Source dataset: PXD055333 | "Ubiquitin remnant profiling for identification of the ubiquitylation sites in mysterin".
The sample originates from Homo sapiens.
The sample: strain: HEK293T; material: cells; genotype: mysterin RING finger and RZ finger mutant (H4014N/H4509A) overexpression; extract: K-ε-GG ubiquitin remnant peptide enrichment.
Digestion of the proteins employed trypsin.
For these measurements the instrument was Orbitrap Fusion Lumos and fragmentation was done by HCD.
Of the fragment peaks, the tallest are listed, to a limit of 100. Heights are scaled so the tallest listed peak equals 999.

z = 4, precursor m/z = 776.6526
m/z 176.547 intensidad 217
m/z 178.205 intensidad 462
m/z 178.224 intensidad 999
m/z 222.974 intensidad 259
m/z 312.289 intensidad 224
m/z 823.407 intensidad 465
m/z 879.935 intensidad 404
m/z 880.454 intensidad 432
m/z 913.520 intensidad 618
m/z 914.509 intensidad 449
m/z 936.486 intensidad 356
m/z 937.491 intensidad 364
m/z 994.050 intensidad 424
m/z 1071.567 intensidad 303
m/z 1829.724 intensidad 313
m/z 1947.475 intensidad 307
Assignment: GVLTTEK[GG]QNFLLFDMTTHPLTNNNIK (60%)
Fragment assignments: y14²⁺ (823.407), y15²⁺ (879.935), y8 (913.520), y16²⁺ (936.486)